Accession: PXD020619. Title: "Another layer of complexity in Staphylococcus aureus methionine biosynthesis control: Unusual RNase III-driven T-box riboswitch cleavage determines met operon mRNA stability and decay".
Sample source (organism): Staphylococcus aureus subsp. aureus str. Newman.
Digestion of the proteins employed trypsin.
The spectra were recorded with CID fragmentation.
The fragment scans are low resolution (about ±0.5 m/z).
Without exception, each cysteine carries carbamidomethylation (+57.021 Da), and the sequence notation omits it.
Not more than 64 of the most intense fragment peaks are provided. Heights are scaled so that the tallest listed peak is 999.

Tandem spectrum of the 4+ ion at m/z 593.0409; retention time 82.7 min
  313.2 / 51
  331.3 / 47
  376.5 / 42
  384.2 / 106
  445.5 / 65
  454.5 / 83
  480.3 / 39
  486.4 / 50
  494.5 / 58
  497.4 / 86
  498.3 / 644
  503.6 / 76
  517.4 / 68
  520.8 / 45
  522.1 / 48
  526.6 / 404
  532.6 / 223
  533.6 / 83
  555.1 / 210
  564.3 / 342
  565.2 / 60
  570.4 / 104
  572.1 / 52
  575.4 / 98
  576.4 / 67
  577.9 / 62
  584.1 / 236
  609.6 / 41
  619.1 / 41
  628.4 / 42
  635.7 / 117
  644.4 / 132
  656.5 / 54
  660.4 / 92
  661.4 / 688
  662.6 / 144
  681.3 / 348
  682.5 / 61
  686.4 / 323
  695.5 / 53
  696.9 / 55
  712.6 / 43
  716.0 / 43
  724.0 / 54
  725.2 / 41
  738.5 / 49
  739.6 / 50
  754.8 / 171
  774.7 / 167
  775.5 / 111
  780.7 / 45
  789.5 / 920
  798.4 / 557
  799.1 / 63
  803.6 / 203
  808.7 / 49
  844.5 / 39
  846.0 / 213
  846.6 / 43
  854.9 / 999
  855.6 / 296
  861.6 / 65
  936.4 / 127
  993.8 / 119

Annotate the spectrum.
384.2: y3 +AQR(+10), 498.3: y4 +N, 661.4: y5 +Y, 774.7: y6 +L, 861.6: y7 +S, 695.5: b6, 681.3: b11²⁺, 754.8: b12²⁺ +F, 798.4: b13²⁺ +S, 854.9: b14²⁺ +L, 570.4: b14³⁺, 936.4: b15²⁺ +Y, 993.8: b16²⁺ +N, 686.4: b17³⁺ +A, 480.3: y4-H2O, 644.4: y5-NH3, 844.5: y7-NH3, 564.3: b5-H2O, 789.5: b13-H2O²⁺, 846.0: b14-H2O²⁺, 803.6: a7, 662.6: y5+i

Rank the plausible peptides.
SDQHNLK(+8)EQLCFSLYNAQR(+10)
Confidence in the match: confident